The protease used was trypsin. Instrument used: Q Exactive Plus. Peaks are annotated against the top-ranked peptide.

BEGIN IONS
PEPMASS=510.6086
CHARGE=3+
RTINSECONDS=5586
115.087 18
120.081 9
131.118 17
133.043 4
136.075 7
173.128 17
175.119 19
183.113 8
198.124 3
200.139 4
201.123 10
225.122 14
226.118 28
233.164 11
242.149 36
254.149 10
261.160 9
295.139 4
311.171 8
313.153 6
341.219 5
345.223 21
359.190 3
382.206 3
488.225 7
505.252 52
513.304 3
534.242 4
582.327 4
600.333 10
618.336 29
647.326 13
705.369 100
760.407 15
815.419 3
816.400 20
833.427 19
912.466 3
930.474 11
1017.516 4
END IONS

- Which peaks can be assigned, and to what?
  y1 +R (175.119); y3 +GL (345.223); y4 +C(+57.02) (505.252); y5 +L (618.336); y6 +S (705.369); y7 +Q (833.427); y8 +P (930.474); y9 +S (1017.516); b2 +LQ (242.149); b3 +V (341.219); b5 +TA (513.304); b6 +S (600.333); b9 +PQS (912.466); y4-NH3 (488.225); y7-H2O (815.419); y7-NH3 (816.400); b2-NH3 (225.122); b6-H2O (582.327); int. VT-CO (173.128); int. VT-H2O (183.113); int. PQ-CO (198.124); int. VT (201.123); int. PQ (226.118); int. VTAS (359.190); imm(C(cam)) (133.043)

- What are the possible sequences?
  LQVTASPQSLC(+57.02)GLR
How sure: 99%
Other possibilities: none in contention

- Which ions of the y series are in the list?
  y1, y3, y4, y5, y6, y7, y8 and y9.

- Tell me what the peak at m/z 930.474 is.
  What appears at m/z 930.474 is y8, namely the last 8 residues (PQSLCGLR), charge 1+.

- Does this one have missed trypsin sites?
  There are none.